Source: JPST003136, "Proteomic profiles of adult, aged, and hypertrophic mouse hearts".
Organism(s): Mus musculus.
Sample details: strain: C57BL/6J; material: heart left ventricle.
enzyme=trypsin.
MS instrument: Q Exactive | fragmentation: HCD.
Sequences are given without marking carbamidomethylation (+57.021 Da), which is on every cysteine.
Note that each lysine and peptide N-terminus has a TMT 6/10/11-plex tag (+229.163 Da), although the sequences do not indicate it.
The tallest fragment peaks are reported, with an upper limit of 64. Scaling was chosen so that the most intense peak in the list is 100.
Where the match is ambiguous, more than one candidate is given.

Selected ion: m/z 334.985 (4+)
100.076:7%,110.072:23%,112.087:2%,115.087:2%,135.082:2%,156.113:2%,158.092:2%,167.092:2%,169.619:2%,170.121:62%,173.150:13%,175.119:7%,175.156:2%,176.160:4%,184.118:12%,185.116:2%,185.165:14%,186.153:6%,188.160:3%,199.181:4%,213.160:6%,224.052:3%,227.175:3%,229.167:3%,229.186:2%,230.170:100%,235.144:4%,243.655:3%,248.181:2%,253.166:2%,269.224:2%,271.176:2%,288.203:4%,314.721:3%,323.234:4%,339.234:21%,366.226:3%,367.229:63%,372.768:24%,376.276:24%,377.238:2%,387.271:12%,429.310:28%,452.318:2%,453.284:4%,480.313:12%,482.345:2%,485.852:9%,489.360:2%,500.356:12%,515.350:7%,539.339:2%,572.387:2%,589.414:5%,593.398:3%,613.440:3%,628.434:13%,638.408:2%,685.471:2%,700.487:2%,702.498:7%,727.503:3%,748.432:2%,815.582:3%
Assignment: HLLVLRK [more likely than not]; or HLIVLRK [less likely]
I/L variants: identical fragment masses.
Neutral mass: 1335.911 Da
Identified fragments for the first candidate:
100.076:7% = unassigned,110.072:23% = imm. H,112.087:2% = imm. R-NH3,115.087:2% = unassigned,135.082:2% = unassigned,156.113:2% = unassigned,158.092:2% = unassigned,167.092:2% = unassigned,169.619:2% = unassigned,170.121:62% = unassigned,173.150:13% = unassigned,175.119:7% = unassigned,175.156:2% = unassigned,176.160:4% = unassigned,184.118:12% = b1(2+),185.116:2% = unassigned,185.165:14% = int. LV-CO,186.153:6% = unassigned,188.160:3% = unassigned,199.181:4% = int. LL-CO,213.160:6% = int. LV,224.052:3% = unassigned,227.175:3% = int. LL,229.167:3% = unassigned,229.186:2% = unassigned,230.170:100% = whole tag,235.144:4% = unassigned,243.655:3% = unassigned,248.181:2% = unassigned,253.166:2% = unassigned,269.224:2% = unassigned,271.176:2% = unassigned,288.203:4% = unassigned,314.721:3% = y3-NH3(2+),323.234:4% = y3(2+),339.234:21% = a1,366.226:3% = unassigned,367.229:63% = b1,372.768:24% = y4(2+),376.276:24% = y1,377.238:2% = unassigned,387.271:12% = unassigned,429.310:28% = y5(2+),452.318:2% = a2,453.284:4% = unassigned,480.313:12% = b2,482.345:2% = int. LVLR,485.852:9% = y6(2+),489.360:2% = unassigned,500.356:12% = unassigned,515.350:7% = y2-NH3,539.339:2% = unassigned,572.387:2% = unassigned,589.414:5% = unassigned,593.398:3% = b3,613.440:3% = unassigned,628.434:13% = y3-NH3,638.408:2% = unassigned,685.471:2% = unassigned,700.487:2% = unassigned,702.498:7% = unassigned,727.503:3% = y4-NH3,748.432:2% = unassigned,815.582:3% = unassigned